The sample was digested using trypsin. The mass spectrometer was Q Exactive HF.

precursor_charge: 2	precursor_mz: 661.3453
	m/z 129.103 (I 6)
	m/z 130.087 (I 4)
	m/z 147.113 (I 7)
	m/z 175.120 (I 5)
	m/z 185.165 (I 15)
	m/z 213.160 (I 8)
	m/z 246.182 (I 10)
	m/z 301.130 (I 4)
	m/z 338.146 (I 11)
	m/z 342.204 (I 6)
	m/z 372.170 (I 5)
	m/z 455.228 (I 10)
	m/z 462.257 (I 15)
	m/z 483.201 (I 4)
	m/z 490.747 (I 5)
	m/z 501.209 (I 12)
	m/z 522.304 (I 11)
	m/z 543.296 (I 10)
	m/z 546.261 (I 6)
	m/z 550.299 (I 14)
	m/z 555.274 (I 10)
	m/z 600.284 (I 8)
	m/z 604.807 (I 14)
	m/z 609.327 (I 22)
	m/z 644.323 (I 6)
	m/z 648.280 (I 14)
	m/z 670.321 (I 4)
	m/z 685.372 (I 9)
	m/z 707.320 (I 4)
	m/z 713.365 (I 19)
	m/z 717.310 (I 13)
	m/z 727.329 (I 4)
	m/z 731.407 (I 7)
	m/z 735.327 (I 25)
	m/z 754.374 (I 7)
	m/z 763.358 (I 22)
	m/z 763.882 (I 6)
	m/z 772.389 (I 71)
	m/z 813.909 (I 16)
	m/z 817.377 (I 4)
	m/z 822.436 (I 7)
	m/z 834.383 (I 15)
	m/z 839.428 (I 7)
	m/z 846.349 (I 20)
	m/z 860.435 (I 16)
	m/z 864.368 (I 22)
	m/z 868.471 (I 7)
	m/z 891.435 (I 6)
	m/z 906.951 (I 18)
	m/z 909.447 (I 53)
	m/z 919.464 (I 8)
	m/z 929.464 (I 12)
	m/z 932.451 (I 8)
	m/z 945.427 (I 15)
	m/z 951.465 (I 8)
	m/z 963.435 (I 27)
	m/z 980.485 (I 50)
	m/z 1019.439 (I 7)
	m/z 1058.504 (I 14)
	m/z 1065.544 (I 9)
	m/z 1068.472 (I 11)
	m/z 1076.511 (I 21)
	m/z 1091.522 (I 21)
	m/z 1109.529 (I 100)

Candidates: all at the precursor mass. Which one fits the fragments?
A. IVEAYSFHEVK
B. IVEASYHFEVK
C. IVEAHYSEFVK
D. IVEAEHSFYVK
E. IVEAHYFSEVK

The peptide is IVEAHYFSEVK (E). Matched b and y ions: 12 for A, 12 for B, 16 for C, 12 for D and 18 for E.

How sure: 99%
Fragment annotation: 129.10 = y1-H2O, 130.09 = y1-NH3, 147.11 = y1, 185.17 = a2, 213.16 = b2, 246.18 = y2, 301.13 = internal-HY, 338.15 = internal-EAH, 342.20 = b3, 372.17 = internal-AHY, 455.23 = y7^2+, 462.26 = y4, 490.75 = y8^2+, 501.21 = internal-EAHY, 522.30 = a5, 546.26 = y9-H2O^2+, 550.30 = b5, 555.27 = y9^2+, 604.81 = y10^2+, 609.33 = y5, 685.37 = a6, 713.37 = b6, 754.37 = y6-H2O, 772.39 = y6, 860.44 = b7, 891.44 = y7-H2O, 909.45 = y7, 980.49 = y8, 1058.50 = b9-H2O, 1076.51 = b9, 1091.52 = y9-H2O, 1109.53 = y9